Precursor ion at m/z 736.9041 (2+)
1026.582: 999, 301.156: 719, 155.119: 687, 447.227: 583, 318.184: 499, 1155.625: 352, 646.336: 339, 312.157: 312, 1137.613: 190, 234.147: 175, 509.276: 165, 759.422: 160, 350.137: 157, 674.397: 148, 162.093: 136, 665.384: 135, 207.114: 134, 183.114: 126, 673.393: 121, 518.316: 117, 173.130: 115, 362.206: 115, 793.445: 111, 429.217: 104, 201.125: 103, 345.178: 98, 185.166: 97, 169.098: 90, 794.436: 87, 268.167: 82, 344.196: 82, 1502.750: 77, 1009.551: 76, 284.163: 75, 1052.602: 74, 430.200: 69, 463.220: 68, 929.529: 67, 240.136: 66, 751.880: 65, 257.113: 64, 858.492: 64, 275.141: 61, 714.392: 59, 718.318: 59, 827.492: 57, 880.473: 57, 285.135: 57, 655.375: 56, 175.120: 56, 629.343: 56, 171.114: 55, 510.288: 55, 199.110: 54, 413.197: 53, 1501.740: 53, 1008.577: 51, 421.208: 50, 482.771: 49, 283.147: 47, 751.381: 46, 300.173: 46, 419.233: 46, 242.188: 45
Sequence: [Delta:H(2)C(2)]-YKEPAVIHFQSK
Assignment confidence: very low
Precursor neutral mass: 1471.794 Da
Interpreted peaks: a1 at 162.093, int. PA at 169.098, int. AV at 171.114, y2 at 234.147, int. PAV at 268.167, int. HF at 285.135, b2-H2O at 300.173, b2-NH3 at 301.156, b2 at 318.184, y3-H2O at 344.196, y3-NH3 at 345.178, y3 at 362.206, int. HFQ at 413.197, a3 at 419.233, b3-H2O at 429.217, b3-NH3 at 430.200, b3 at 447.227, b8^2 at 482.771, y4 at 509.276, int. PAVIH at 518.316, y5 at 646.336, int. PAVIHF at 665.384, b6 at 714.392, y6 at 759.422, y7 at 858.492, y8 at 929.529, y9-H2O at 1008.577, y9-NH3 at 1009.551, y9 at 1026.582, y10-H2O at 1137.613, y10 at 1155.625

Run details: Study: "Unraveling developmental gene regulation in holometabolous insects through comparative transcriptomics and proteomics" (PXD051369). The sample was sourced from Bombyx mori. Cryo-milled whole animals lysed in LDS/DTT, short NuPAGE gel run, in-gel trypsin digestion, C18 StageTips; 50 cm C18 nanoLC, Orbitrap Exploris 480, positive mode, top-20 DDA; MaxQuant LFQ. The sample: material: whole animal; time: egg, freshly laid (white); stage: egg. Digestion was done with trypsin. Instrument: Orbitrap Exploris 480; fragmentation: HCD.